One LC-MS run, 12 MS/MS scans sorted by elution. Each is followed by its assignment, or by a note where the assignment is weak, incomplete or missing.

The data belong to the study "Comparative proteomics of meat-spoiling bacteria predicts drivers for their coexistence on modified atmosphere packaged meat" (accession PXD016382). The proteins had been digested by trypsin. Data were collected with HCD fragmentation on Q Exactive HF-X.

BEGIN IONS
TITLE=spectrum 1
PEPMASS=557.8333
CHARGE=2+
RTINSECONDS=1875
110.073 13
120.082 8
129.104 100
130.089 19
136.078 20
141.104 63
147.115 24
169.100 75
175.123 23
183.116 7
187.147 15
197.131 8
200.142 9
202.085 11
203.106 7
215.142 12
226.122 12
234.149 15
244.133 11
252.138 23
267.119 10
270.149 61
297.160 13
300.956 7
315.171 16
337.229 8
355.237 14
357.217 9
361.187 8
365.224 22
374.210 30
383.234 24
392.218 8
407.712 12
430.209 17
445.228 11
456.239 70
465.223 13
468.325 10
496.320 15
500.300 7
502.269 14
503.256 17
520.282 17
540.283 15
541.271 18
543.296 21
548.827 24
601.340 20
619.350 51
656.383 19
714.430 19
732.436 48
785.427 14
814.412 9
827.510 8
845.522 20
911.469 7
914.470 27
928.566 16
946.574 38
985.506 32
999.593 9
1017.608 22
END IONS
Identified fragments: 129.104 = y1-H2O | 169.100 = b2 | 141.104 = a2 | 270.149 = b3 | 619.350 = y6 | 732.436 = y7 | 946.574 = y9 | 374.210 = y4-H2O | 383.234 = b4 | 147.115 = y1 | 548.827 = prec-H2O^2 | 252.138 = b3-H2O | 365.224 = b4-H2O | 1017.608 = y10 | 845.522 = y8 | 601.340 = y6-H2O | 130.089 = y1-NH3 | 714.430 = y7-H2O | 503.256 = y5-NH3 | 520.282 = y5 | 928.566 = y9-H2O | 315.171 = internal-VQS | 187.147 = internal-TL-CO | 496.320 = b5 | 234.149 = y2 | 502.269 = y5-H2O | 355.237 = a4 | 297.160 = internal-VQS-H2O | 215.142 = internal-TL | 468.325 = a5 | 999.593 = y10-H2O | 392.218 = y4 | 197.131 = internal-TL-H2O | 827.510 = y8-H2O | 500.300 = y10-H2O^2
Matches:
* PATLLVQSASK (confidence 0.99)
Formula: C49H87N13O16

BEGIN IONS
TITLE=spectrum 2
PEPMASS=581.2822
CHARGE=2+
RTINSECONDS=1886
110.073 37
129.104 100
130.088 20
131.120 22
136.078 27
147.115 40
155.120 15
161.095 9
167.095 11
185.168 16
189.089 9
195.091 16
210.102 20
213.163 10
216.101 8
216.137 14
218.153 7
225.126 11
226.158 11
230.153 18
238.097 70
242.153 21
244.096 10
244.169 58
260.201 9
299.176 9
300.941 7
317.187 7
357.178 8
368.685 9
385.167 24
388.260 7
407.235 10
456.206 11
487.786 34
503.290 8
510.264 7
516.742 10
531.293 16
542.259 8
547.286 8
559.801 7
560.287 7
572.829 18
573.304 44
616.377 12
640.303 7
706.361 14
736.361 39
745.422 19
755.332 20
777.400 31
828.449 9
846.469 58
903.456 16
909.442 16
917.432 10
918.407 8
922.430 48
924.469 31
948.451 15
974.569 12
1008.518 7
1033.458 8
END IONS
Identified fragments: 129.104 = y1-H2O | 238.097 = b2 | 244.169 = y2 | 147.115 = y1 | 110.073 = immonium H | 777.400 = y7 | 924.469 = y8 | 136.078 = immonium Y | 385.167 = b3 | 210.102 = a2 | 130.088 = y1-NH3 | 755.332 = b7 | 706.361 = y6 | 456.206 = b4 | 226.158 = y2-H2O | 407.235 = y3 | 918.407 = b8
Matches:
* (+43.01)-GHFAGNQYPK (confidence 0.85)
Formula: C52H72N16O15

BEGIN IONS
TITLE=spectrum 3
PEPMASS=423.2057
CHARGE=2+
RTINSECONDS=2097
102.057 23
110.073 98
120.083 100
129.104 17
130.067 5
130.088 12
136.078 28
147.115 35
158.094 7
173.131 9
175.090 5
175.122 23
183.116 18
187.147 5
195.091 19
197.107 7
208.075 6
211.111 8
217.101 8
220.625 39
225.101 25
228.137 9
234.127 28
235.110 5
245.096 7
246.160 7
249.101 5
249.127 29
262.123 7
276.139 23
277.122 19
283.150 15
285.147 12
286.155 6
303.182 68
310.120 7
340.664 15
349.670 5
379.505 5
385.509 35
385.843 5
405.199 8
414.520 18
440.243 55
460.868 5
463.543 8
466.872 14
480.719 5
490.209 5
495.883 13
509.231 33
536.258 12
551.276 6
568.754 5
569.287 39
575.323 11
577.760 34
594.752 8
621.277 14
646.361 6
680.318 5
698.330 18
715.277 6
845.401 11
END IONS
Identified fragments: 120.083 = immonium F | 110.073 = immonium H | 303.182 = y3 | 440.243 = y4 | 220.625 = y4^2 | 569.287 = y5 | 249.127 = a2 | 175.122 = y1 | 276.139 = y5-H2O^2 | 102.057 = immonium E | 195.091 = internal-HG | 277.122 = b2 | 698.330 = y6 | 340.664 = y6-H2O^2 | 285.147 = y5^2 | 845.401 = prec | 158.094 = y1-NH3 | 246.160 = y2 | 551.276 = y5-H2O | 286.155 = y3-NH3 | 349.670 = y6^2 | 680.318 = y6-H2O
Matches:
* FEEHGAR (confidence 0.99)
Formula: C36H52N12O12

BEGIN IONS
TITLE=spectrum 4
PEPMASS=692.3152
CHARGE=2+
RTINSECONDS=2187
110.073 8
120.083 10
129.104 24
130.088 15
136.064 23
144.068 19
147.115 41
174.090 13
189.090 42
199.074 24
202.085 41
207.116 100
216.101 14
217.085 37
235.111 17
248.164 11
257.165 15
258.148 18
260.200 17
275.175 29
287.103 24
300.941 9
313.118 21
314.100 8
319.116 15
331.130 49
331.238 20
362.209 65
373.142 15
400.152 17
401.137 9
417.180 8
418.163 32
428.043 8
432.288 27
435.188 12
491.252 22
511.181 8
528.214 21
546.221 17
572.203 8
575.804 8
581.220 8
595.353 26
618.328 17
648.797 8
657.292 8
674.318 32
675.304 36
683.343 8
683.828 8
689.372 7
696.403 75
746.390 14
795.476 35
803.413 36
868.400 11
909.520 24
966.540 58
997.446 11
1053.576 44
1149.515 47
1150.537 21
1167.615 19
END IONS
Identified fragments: 147.115 = y1 | 287.103 = b3 | 130.088 = y1-NH3 | 997.446 = y9 | 868.400 = y8
Matches:
* DGNVEGM(+15.99)SADIMK at M+1 (confidence 0.20)
* DGNVEGMSADIM(+15.99)K at M+1 (confidence 0.10)
Localization is not certain.

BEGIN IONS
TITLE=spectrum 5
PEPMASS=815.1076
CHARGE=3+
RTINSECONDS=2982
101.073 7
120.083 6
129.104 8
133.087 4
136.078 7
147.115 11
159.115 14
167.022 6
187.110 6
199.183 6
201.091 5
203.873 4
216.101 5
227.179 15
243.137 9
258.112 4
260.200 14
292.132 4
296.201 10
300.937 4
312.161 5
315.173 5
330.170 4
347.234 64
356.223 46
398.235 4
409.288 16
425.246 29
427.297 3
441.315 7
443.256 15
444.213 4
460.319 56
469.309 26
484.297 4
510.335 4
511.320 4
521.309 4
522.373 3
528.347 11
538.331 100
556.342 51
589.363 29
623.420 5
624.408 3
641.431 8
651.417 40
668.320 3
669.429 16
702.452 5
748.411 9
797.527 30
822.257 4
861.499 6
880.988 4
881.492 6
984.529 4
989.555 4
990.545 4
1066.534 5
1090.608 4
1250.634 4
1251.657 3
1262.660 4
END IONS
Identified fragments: 347.234 = y3 | 159.115 = a2 | 147.115 = y1 | 748.411 = y6 | 129.104 = y1-H2O | 101.073 = immonium Q | 136.078 = immonium Y | 861.499 = y7 | 187.110 = b2 | 315.173 = b3 | 1066.534 = b10 | 990.545 = y18-H2O^2 | 444.213 = b4 | 1090.608 = y9 | 989.555 = y8 | 484.297 = y4 | 1250.634 = b12
Matches:
* SVQELLGHSDIATTQIYTHVTK at M+2 (confidence 0.99)
Formula: C107H173N29O36

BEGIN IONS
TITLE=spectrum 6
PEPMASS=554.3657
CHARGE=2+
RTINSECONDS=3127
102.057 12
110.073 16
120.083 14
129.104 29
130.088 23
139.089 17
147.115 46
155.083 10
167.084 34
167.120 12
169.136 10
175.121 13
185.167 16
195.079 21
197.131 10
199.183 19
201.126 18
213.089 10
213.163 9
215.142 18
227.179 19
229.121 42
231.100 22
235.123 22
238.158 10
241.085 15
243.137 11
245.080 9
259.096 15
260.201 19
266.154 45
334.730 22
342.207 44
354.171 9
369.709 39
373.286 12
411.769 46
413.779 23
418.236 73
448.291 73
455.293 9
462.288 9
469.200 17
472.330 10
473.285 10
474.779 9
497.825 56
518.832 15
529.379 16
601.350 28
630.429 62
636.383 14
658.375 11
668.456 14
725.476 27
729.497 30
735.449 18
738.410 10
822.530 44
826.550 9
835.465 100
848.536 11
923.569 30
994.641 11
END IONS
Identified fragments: 448.291 = y9^2 | 630.429 = y6 | 497.825 = y10^2 | 147.115 = y1 | 266.154 = internal-VS(-18.01)P | 729.497 = y7 | 129.104 = y1-H2O | 130.088 = y1-NH3 | 413.779 = y8^2 | 260.201 = y2 | 735.449 = b8 | 529.379 = y5 | 185.167 = a2 | 636.383 = b7 | 373.286 = y3 | 848.536 = b9 | 994.641 = y10 | 826.550 = y8 | 213.163 = b2
Matches:
* IVS(-18.01)PVTGVLIK (confidence 0.90)
Formula: C53H94N12O13

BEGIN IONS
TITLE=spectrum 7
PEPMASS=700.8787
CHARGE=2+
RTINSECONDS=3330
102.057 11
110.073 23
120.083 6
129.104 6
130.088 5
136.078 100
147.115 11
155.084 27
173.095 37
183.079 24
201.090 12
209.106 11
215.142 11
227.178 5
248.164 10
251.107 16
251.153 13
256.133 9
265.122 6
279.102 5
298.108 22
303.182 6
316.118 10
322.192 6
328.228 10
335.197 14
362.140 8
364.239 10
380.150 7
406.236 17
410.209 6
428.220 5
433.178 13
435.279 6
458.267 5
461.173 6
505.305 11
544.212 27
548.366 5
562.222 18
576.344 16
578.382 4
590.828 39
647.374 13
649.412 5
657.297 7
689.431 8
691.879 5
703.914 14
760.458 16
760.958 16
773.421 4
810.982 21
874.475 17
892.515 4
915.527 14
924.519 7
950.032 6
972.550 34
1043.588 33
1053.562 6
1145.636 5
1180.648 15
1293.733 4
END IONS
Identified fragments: 155.084 = b2 | 874.475 = y7 | 102.057 = immonium E | 256.133 = b3 | 410.209 = b5-H2O | 303.182 = y2 | 428.220 = b5 | 691.879 = prec-H2O^2 | 1145.636 = y10 | 773.421 = y6
Matches:
* PGTTAVTELVEQR (confidence 0.80)

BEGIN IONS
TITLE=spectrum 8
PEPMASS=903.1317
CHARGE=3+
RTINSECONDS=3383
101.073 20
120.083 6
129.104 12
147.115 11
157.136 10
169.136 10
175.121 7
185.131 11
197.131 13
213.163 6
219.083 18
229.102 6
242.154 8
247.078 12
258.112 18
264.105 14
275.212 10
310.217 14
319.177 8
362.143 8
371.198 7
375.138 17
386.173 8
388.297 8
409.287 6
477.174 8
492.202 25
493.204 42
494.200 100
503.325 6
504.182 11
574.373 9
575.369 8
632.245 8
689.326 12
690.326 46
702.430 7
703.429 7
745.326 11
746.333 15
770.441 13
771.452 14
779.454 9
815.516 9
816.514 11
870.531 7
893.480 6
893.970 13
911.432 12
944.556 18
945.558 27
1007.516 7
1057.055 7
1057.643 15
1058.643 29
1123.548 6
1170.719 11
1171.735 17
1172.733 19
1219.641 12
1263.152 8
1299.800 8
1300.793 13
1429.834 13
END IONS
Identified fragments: 911.432 = y8 | 319.177 = y3 | 175.121 = y1 | 120.083 = immonium F
Matches:
* LRQTTALSDGTLFEYVDSQYVGSR at M+1 (confidence 0.30)

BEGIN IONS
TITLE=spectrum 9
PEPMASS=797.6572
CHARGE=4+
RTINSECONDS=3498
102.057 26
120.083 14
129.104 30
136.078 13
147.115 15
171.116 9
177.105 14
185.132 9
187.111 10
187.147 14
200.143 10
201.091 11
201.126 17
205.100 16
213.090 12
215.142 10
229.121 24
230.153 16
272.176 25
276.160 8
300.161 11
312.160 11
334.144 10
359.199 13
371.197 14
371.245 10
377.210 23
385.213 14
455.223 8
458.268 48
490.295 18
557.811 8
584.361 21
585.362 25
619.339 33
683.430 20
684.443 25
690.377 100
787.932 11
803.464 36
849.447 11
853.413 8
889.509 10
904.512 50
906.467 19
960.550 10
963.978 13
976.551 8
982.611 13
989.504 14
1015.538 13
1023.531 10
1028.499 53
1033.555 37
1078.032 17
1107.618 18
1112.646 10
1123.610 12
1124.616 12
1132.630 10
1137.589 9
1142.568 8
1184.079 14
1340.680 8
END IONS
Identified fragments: 690.377 = y6 | 1028.499 = b18^2 | 904.512 = y8 | 458.268 = b4 | 1033.555 = y9 | 803.464 = y7 | 619.339 = y5 | 129.104 = y1-H2O | 102.057 = immonium E | 229.121 = internal-EV | 377.210 = y3 | 906.467 = b16^2 | 490.295 = y4 | 1078.032 = b19^2 | 201.126 = internal-EV-CO | 230.153 = b2 | 147.115 = y1 | 1184.079 = b21-H2O^2 | 187.147 = internal-TL-CO | 359.199 = b3 | 963.978 = b17^2 | 1015.538 = y9-H2O | 201.091 = internal-AE | 215.142 = internal-TL | 200.143 = internal-AK | 1132.630 = y10 | 185.132 = internal-LA | 1340.680 = b12 | 455.223 = internal-EVPE | 276.160 = y2 | 557.811 = y10-H2O^2
Matches:
* TKEVPELDDELAKDIDN(+0.98)EVETLAELTEK (confidence 0.90)
Formula: C136H223N31O56

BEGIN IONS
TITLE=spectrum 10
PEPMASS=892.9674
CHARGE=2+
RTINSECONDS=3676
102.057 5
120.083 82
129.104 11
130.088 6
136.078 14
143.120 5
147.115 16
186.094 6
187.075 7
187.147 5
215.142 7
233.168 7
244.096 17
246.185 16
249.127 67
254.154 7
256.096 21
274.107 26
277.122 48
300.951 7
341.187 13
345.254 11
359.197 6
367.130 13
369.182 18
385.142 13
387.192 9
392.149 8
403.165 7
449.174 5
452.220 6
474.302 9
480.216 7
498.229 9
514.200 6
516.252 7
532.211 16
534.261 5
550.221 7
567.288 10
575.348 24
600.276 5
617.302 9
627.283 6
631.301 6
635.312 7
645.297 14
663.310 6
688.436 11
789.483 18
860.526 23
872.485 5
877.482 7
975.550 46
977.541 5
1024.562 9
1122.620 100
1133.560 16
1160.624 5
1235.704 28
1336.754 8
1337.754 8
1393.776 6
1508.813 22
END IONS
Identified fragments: 1122.620 = y10 | 120.083 = immonium F | 249.127 = a2 | 277.122 = b2 | 975.550 = y9 | 1235.704 = y11 | 274.107 = internal-N(+0.98)GT | 575.348 = y5 | 860.526 = y8 | 1508.813 = y14 | 256.096 = internal-N(+0.98)GT-H2O | 789.483 = y7 | 532.211 = b5-H2O | 147.115 = y1 | 246.185 = y2 | 645.297 = b6-H2O | 129.104 = y1-H2O | 345.254 = y3 | 688.436 = y6 | 474.302 = y4 | 387.192 = internal-N(+0.98)GTI | 1337.754 = y12 13C | 392.149 = b3 | 1336.754 = y12 | 635.312 = a6 | 187.075 = internal-DA | 215.142 = internal-TI | 550.221 = b5 | 130.088 = y1-NH3 | 1393.776 = y13 | 663.310 = b6 | 449.174 = b4 | 187.147 = internal-TI-CO | 102.057 = immonium E
Matches:
* FEN(+0.98)GTIFDATITEVVK (confidence 0.99)
Formula: C81H125N17O28

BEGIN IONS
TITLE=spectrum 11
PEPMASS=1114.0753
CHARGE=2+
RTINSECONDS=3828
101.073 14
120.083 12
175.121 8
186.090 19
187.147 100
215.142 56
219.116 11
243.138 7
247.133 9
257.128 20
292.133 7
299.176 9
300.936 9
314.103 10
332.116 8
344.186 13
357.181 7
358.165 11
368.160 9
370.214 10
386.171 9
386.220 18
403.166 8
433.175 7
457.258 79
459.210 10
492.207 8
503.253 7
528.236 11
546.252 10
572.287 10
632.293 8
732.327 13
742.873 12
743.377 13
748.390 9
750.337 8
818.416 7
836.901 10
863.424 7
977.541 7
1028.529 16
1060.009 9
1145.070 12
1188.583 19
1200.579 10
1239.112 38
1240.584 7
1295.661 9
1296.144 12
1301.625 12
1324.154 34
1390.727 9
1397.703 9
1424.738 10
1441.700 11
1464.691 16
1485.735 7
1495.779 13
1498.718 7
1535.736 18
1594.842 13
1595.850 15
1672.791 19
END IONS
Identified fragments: 1028.529 = b10-H2O | 1595.850 = b15 13C | 101.073 = immonium Q | 1594.842 = b15 | 1495.779 = b14 | 358.165 = y3-NH3 | 1424.738 = b13 | 1390.727 = y13-H2O | 748.390 = b14^2 | 247.133 = y2 | 632.293 = y6 | 403.166 = b3-H2O | 503.253 = y5 | 818.416 = b8 | 357.181 = y3-H2O
Matches:
* EYQALAAAVEHQLAVEAGQLD at M+1 (confidence 0.85)
Formula: C97H152N26O34

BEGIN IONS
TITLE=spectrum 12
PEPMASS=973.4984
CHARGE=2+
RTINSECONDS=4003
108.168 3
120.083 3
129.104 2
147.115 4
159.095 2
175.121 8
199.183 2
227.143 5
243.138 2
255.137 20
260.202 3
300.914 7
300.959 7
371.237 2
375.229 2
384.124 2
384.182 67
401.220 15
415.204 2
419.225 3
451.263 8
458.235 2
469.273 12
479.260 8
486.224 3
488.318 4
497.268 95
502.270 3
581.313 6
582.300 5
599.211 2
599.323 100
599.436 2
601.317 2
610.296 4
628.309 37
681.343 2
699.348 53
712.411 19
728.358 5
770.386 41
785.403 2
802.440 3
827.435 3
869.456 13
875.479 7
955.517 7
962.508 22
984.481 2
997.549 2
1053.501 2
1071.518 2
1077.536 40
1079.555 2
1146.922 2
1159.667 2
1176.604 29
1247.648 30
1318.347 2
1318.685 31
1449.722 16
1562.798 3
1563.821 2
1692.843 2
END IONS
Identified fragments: 599.323 = y5 | 497.268 = b4 | 384.182 = b3 | 699.348 = b6 | 770.386 = b7 | 1077.536 = y9 | 628.309 = b5 | 1318.685 = y12 | 1247.648 = y11 | 1176.604 = y10 | 962.508 = y8 | 255.137 = b2 | 712.411 = y6 | 1449.722 = y13 | 401.220 = y3 | 869.456 = b8 | 469.273 = a4 | 479.260 = b4-H2O | 175.121 = y1 | 875.479 = y7 | 581.313 = y5-H2O | 227.143 = a2 | 582.300 = y5-NH3 | 610.296 = b5-H2O | 1562.798 = y14 | 502.270 = y4 | 984.481 = b9 | 681.343 = b6-H2O | 243.138 = internal-EL | 1071.518 = b10 | 1053.501 = b10-H2O
Matches:
* (+26.02)-IDELMAAVDSYIPTPER (confidence 0.90)